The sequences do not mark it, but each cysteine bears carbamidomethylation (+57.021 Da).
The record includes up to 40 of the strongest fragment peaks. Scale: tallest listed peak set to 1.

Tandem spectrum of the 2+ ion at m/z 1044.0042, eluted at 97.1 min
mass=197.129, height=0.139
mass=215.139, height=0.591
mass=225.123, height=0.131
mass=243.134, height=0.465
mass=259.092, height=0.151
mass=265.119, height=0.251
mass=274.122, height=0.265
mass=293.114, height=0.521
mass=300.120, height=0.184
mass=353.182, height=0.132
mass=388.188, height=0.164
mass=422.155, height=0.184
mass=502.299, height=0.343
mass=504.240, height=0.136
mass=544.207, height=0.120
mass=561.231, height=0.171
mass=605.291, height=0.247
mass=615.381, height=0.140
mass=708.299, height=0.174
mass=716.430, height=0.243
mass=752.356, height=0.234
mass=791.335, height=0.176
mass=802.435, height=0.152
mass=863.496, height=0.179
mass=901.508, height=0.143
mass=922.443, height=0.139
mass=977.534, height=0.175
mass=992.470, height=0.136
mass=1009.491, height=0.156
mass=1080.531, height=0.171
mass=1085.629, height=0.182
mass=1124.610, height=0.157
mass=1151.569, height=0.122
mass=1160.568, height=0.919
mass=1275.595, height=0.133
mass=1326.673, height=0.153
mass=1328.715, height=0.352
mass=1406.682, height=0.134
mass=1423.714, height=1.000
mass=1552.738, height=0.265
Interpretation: ELYEEPSDFNFTINQLK (99%)
Modified residues: none
Calculated mass: 2085.9895 Da
Error: +2.1 ppm
Explained intensity: 56%
Bond coverage: 9 of 16
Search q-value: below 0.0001
Observed mass: 2085.994 Da
What each peak is:
- 215.139: a_2
- 225.123: b_2-H2O
- 243.134: b_2
- 259.092: int. EE
- 265.119: int. YE-CO
- 293.114: int. YE
- 300.120: int. PSD
- 388.188: b_3-H2O
- 422.155: int. YEE
- 502.299: y_4
- 561.231: int. PSDFN
- 615.381: y_5
- 708.299: int. PSDFNF
- 716.430: y_6
- 863.496: y_7
- 977.534: y_8
- 1124.610: y_9
- 1326.673: y_11
- 1406.682: y_12-NH3
- 1423.714: y_12
Probable co-eluting peptide: EIQTSFDLAASGIFTNNEK, 2+, precursor 1043.01. Ions: y_4 504.240, y_5 605.291, y_6 752.356, y_9 1009.491, y_10 1080.531, y_11 1151.569

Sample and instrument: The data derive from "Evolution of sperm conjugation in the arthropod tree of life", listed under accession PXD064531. Experimental condition: organism: Cuerna striata; material: spermatostyles (pooled from several males); extract: SDS-PAGE gel slice, in-gel tryptic digest; fraction: gel slice 2. enzyme=trypsin. Instrument = Orbitrap Fusion Lumos.